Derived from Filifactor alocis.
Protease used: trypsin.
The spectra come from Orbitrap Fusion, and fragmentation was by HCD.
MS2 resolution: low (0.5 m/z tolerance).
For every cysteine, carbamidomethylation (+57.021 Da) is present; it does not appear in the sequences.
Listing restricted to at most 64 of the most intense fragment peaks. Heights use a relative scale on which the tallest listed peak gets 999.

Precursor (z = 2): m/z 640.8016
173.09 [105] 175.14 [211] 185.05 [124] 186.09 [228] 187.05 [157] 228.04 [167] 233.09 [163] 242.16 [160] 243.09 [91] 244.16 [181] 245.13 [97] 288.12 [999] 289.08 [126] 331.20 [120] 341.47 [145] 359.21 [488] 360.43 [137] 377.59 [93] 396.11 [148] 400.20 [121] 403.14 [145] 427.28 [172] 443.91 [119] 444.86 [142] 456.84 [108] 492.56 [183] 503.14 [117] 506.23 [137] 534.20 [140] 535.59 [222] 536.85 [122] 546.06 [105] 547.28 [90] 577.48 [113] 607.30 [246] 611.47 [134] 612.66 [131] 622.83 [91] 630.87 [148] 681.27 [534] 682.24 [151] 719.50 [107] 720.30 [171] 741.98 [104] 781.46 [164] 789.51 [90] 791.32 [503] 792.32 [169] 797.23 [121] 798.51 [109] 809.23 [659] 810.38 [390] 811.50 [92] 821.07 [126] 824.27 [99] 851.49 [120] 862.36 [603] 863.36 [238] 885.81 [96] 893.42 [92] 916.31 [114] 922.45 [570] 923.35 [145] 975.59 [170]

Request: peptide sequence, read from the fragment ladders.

The precursor m/z of 640.8016 at charge 2+ translates to a neutral mass of 1279.589 Da.

Beginning at water plus a proton (19.018), read the y ions from the C-terminus:
y1 175.14: +156.12 = R
y3 403.14: +228.00 = a gap that may be D + L/I, or E + V, or M + P, or N + N (this step gives no order)
y4 534.20: +131.06 = M
y5 681.27: +147.07 = F
y6 809.23: +127.96 = K/Q
y7 922.45: +113.22 = L/I
From the last y ion up to MH+: 358.15 = an unread stretch

For the b series, read from the N-terminus and start from a proton (1.007):
b2 173.09: +172.08 = a gap that may be A + T, or D + G (this step gives no order)
b3 288.12: +115.03 = D
b4 359.21: +71.09 = A

These singly charged ions give only part of the sequence: {172.08}DAL(K/Q)FM{228.00}R. Read L as L or I.

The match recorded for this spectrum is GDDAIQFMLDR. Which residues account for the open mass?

172.08: GD, 172.048 by calculation
228.00: LD, 228.111 by calculation
Its calculated mass is 1279.587 Da, and the precursor gives 1279.589.

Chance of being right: 0.99
Marked peaks:
y1: 175.14
y3: 403.14
y4: 534.20
y5: 681.27
y6: 809.23
y7: 922.45
b2: 173.09
b3: 288.12
b4: 359.21
a4: 331.20
y5 isotope: 682.24
y6 isotope: 810.38
y7 isotope: 923.35